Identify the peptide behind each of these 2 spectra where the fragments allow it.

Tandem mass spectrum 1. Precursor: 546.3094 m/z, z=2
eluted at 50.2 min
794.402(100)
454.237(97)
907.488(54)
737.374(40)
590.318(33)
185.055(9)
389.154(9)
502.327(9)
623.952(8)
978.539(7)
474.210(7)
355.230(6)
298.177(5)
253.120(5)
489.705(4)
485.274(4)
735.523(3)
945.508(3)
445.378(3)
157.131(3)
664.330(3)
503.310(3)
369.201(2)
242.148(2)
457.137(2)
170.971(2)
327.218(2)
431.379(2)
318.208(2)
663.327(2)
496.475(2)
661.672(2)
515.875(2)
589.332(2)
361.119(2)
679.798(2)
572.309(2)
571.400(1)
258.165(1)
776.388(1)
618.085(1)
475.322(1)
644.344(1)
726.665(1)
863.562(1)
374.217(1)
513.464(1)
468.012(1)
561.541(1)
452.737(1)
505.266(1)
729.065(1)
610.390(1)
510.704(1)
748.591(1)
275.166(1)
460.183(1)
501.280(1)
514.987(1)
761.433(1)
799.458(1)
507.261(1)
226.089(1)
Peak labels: 275.166 y_2 +QK; 590.318 y_5 +ST[+27.9949]V; 737.374 y_6 +F; 369.201 y_6(2+); 794.402 y_7 +G; 907.488 y_8 +I; 454.237 y_8(2+); 978.539 y_9 +A; 355.230 b_4; 589.332 b_6 +FS; 945.508 b_9 +T[+27.9949]VQ; 485.274 y_4-H2O; 572.309 y_5-H2O; 776.388 y_7-H2O; 799.458 b_8-H2O; 157.131 a_2; 242.148 int AIG
Assignment: LAIGFST[+27.9949]VQK - tentative; alternatively LAIGFS[+27.9949]TVQK - doubtful

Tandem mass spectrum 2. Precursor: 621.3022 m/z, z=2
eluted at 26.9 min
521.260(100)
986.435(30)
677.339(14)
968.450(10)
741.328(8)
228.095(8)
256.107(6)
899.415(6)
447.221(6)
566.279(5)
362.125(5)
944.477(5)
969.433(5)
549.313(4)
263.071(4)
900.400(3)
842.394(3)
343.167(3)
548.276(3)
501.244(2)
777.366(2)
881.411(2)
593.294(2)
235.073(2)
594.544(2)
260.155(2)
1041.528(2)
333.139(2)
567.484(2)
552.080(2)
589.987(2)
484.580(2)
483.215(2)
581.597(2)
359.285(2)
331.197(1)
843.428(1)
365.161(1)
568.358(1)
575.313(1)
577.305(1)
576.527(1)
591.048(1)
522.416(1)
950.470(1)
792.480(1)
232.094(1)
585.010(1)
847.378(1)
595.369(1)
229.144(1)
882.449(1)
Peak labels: 447.221 y_4; 741.328 y_6 +MY; 842.394 y_7 +T; 899.415 y_8 +G; 986.435 y_9 +S; 881.411 y_8-H2O; 968.450 y_9-H2O; 969.433 y_9-NH3; 777.366 b_7-H2O
Assignment: K[+27.9949]VSGTMYNTGR - tentative; alternatively [+27.9949]-KVSGTMYNTGR - tentative

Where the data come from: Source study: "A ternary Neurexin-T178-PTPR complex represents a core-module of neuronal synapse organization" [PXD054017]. The study covers Mus musculus and Rattus norvegicus. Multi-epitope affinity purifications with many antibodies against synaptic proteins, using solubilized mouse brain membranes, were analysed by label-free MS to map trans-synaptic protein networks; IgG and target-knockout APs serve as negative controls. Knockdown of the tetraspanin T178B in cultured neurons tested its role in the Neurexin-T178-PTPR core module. Digestion enzyme: trypsin. Fragmentation technique: CID.